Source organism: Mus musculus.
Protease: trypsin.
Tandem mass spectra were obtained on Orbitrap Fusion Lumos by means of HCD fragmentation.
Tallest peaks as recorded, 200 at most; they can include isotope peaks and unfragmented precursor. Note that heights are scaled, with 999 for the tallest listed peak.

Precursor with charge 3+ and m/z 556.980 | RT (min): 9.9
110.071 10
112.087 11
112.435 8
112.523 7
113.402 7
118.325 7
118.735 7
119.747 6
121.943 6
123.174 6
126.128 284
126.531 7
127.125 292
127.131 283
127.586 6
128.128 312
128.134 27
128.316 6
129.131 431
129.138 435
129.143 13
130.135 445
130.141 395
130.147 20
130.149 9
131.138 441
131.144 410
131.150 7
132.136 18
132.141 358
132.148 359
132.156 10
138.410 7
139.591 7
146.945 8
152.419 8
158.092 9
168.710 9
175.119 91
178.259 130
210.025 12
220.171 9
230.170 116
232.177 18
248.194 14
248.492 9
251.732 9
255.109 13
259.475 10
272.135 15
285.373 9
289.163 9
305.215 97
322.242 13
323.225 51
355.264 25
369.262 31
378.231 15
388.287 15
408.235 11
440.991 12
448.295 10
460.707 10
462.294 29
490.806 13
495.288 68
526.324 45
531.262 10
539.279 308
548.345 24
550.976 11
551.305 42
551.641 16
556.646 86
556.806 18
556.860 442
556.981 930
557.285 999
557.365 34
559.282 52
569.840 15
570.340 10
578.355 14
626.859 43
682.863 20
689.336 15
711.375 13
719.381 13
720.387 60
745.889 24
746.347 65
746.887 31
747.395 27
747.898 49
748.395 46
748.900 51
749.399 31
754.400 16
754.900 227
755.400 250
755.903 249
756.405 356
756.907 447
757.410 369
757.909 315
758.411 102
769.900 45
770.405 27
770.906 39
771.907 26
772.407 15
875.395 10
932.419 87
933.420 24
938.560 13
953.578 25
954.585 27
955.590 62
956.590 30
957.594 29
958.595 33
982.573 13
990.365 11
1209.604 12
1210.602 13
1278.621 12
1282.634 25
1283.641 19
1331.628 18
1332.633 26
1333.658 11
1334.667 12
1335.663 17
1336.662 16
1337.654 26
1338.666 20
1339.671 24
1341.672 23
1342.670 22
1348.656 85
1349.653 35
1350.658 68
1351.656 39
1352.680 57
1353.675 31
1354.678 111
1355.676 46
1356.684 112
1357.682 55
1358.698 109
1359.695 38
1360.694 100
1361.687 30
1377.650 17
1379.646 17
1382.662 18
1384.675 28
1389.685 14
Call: [+304.2071]-K[+304.2071]GEGASNQNR - fairly high, 90%
Mods: a TMTpro tag on the N-terminus and a TMTpro tag on K1; Monoisotopic mass: 1667.9200 Da; Matched intensity: 46%; Backbone bonds with an ion: 9 of 9; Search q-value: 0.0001; Protein: Ribosome-binding protein 1 (Rrbp1, Q99PL5); Residues: 732-741; Organism: Mus musculus; Neutral mass: 1667.918 Da; Residues whose order the peaks leave open: none
What each peak is: 112.09 Imm-R-NH3, 126.13 reporter ion, 127.13 reporter ion, 127.13 reporter ion, 128.13 reporter ion, 128.13 reporter ion, 129.13 reporter ion, 129.14 reporter ion, 129.14 reporter ion, 130.14 reporter ion, 130.14 reporter ion, 130.15 reporter ion, 131.14 reporter ion, 131.14 reporter ion, 131.15 reporter ion, 132.14 reporter ion, 132.14 reporter ion, 132.15 reporter ion, 158.09 y1-NH3, 175.12 y1, 272.14 y2-NH3, 289.16 y2, 305.22 tag ion, 369.26 b1++, 462.29 b3++, 490.81 b4++, 526.32 b5++, 531.26 y4, 550.98 parent-H2O+++, 551.31 parent-NH3+++, 551.64 parent-NH3+++ M+1, 556.98 parent+++, 569.84 b6++, 570.34 b6++ M+1, 626.86 b7++, 689.34 y6, 746.35 y7, 875.40 y8, 932.42 y9, 933.42 y9 M+1